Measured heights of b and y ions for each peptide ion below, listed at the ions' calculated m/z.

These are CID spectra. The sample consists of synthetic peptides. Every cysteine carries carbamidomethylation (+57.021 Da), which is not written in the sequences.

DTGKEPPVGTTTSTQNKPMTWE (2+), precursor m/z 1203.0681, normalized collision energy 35
402.198 5 b_4+
435.187 3 y_3+
531.241 25 b_5+
566.228 1 y_4+
628.294 4 b_6+
636.309 2 b_13++
663.281 44 y_5+
712.330 1 y_12++
725.346 1 b_7+
762.854 2 y_13++
791.376 9 y_6+
807.884 4 b_16++
824.415 16 b_8+
840.898 1 y_15++
871.931 2 b_17++
881.436 4 b_9+
889.425 2 y_16++
905.419 9 y_7+
920.458 4 b_18++
937.951 62 y_17++
982.484 8 b_10+
985.978 7 b_19++
1002.473 4 y_18++
1033.477 3 y_8+
1036.502 9 b_20++
1066.520 5 y_19++
1083.532 6 b_11+
1095.031 19 y_20++
1129.542 47 b_21++
1134.525 9 y_9+
1145.555 100 y_21++
1184.579 38 b_12+
1221.557 9 y_10+
1271.611 5 b_13+
1322.604 9 y_11+
1372.659 4 b_14+
1423.652 13 y_12+
1500.718 7 b_15+
1524.700 7 y_13+
1581.721 25 y_14+
1614.761 9 b_16+
1680.790 2 y_15+
1742.856 54 b_17+
1777.843 7 y_16+
1839.908 1 b_18+
1874.895 87 y_17+

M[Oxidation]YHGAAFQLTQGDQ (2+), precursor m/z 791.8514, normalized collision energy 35
262.103 6 y_2+
319.125 12 y_3+
447.183 23 y_4+
448.165 3 b_3+
461.697 4 b_8++
505.186 9 b_4+
518.239 6 b_9++
548.231 53 y_5+
568.763 8 b_10++
576.224 28 b_5+
632.793 11 b_11++
636.802 10 y_12++
647.261 31 b_6+
661.315 46 y_6+
718.334 100 y_13++
794.329 3 b_7+
922.388 54 b_8+
936.442 19 y_8+
1007.479 28 y_9+
1035.472 87 b_9+
1078.516 10 y_10+
1135.538 6 y_11+
1136.519 42 b_10+
1264.578 43 b_11+
1272.597 2 y_12+
1321.599 9 b_12+
1435.660 16 y_13+
1436.626 26 b_13+

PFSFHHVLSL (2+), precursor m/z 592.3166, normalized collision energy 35
219.134 3 y_2+
245.128 4 b_2+
332.218 4 y_3+
377.177 1 b_6++
426.711 7 b_7++
470.256 5 y_8++
479.229 100 b_4+
483.253 24 b_8++
526.769 34 b_9++
543.790 1 y_9++
568.345 7 y_5+
616.288 2 b_5+
753.347 1 b_6+
852.415 6 b_7+
939.505 3 y_8+
965.499 3 b_8+

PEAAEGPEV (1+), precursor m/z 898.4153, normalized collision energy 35
298.140 36 b_3+
344.182 22 y_3+
369.177 21 b_4+
401.203 20 y_4+
498.219 100 b_5+
530.246 40 y_5+
555.241 63 b_6+
601.283 32 y_6+
652.294 8 b_7+
672.320 32 y_7+
781.336 99 b_8+
801.362 3 y_8+

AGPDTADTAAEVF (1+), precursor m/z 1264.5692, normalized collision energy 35
513.230 2 b_6+
628.257 5 b_7+
729.305 5 b_8+
800.342 13 b_9+
871.379 12 b_10+
1000.422 33 b_11+
1099.490 100 b_12+
1136.511 5 y_11+

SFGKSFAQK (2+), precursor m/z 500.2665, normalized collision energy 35
147.113 8 y_1+
235.108 24 b_2+
254.132 1 b_5++
275.171 6 y_2+
292.129 6 b_3+
346.208 10 y_3+
354.706 6 y_6++
363.184 1 b_7++
383.216 68 y_7++
420.224 9 b_4+
427.214 6 b_8++
456.751 40 y_8++
493.277 17 y_4+
507.256 5 b_5+
580.309 68 y_5+
654.325 7 b_6+
708.404 16 y_6+
725.362 15 b_7+
765.425 100 y_7+
853.420 26 b_8+

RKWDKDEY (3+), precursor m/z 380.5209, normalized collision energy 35
182.081 34 y_1+
236.145 6 b_3++
285.203 18 b_2+
293.658 8 b_4++
311.124 3 y_2+
357.706 12 b_5++
415.219 19 b_6++
428.180 5 y_6++
471.283 15 b_3+
479.741 100 b_7++
554.246 5 y_4+
586.310 6 b_4+
669.273 5 y_5+
714.405 3 b_5+

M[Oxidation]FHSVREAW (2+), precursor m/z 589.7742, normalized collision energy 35
205.097 8 y_1+
276.134 4 y_2+
295.111 8 b_2+
387.689 3 b_6++
405.177 2 y_3+
432.170 19 b_3+
442.722 98 y_7++
452.211 25 b_7++
487.729 100 b_8++
516.257 7 y_8++
519.202 7 b_4+
561.278 25 y_4+
618.270 5 b_5+
660.346 16 y_5+
747.378 57 y_6+
774.372 5 b_6+
884.437 34 y_7+
903.414 5 b_7+
974.451 12 b_8+
1031.506 3 y_8+